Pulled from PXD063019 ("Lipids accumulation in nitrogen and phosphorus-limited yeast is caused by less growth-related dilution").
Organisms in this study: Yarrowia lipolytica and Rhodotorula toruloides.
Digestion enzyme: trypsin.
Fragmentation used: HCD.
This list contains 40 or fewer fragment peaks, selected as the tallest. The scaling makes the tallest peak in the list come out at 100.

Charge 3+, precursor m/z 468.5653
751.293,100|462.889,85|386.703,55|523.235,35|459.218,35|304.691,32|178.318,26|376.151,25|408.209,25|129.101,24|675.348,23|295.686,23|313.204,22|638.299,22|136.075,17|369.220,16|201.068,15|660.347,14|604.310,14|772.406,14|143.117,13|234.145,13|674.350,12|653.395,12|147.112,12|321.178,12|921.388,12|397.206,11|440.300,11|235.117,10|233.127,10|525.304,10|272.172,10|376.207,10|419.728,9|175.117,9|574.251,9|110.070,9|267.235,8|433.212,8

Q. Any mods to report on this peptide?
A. Yes. The peptide carries the following: N-ethylmaleimide on C7.

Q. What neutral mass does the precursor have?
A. 1402.674 Da, the result of (m/z minus 1.00728) times 3.

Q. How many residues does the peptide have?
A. A total of 12 residues.

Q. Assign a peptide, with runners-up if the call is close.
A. KKPEGLC(nem)DSSSK (99%)

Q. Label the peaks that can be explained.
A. 129.101 b2^2, 147.112 y1, 234.145 y2, 321.178 y3, 376.151 y6^2, 397.206 internal-PEGL, 408.209 y4, 462.889 p-NH3^3, 523.235 y5, 574.251 y10^2, 638.299 y11^2, 653.395 b6, 751.293 y6, 921.388 y8

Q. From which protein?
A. Carboxypeptidase (AAT19DRAFT_15894, A0A2T0A546, Rhodotorula toruloides), residues 94 to 105; the same sequence is also encoded elsewhere (other genes: 3).

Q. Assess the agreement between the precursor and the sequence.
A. Using the theoretical m/z of 468.5660, one obtains an error of -1.5 ppm.

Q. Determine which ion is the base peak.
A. m/z 751.293 represents y6, namely the last 6 residues (CDSSSK), charge 1+.